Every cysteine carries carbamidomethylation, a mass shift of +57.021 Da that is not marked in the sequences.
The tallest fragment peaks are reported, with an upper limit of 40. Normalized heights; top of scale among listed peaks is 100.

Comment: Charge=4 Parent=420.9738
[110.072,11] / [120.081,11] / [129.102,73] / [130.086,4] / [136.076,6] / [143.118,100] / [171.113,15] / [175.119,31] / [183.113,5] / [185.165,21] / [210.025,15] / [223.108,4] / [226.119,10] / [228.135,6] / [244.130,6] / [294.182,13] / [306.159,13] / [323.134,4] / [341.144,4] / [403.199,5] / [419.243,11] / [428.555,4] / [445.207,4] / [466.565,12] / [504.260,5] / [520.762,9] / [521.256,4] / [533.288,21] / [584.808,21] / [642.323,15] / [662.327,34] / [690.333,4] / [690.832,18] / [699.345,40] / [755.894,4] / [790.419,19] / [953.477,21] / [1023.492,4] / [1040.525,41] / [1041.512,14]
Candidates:
1. AVINDKSYKENIMR	very strong, 99%
Calculated monoisotopic mass: 1679.8665 Da | Precursor error: -0.2 ppm | Cleavages seen: 12 of 13 | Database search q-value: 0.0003 | Observed mass: 1679.866 Da
Fragment ions: {"a2+": 143.118, "y8+": 1040.525, "y11++": 699.345, "y5+": 662.327, "y1+": 175.119, "y4+": 533.288, "y9++": 584.808, "y7+": 953.477, "y6+": 790.419, "y11-NH3++": 690.832, "y10++": 642.323, "b2+": 171.113, "y2+": 306.159, "y11+++": 466.565, "y3+": 419.243, "y8++": 520.762, "int. DK": 244.130, "int. IN": 228.135, "immonium Y": 136.076, "y12+++": 504.260, "y12++": 755.894, "y11-H2O++": 690.333, "y8-NH3+": 1023.492, "y10+++": 428.555}

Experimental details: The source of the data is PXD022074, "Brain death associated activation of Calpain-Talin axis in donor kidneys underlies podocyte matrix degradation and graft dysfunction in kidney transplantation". In terms of species, the sample is from Homo sapiens. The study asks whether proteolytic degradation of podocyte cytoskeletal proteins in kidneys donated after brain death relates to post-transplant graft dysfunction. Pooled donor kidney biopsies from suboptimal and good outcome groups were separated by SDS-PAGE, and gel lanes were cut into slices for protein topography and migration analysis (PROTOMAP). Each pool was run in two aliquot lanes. Conditions of this sample: run type: fraction series; material: kidney cortex biopsy, pooled; fraction: gel slice 12. Proteins were subjected to digestion with trypsin. Note that the instrument was Q Exactive HF.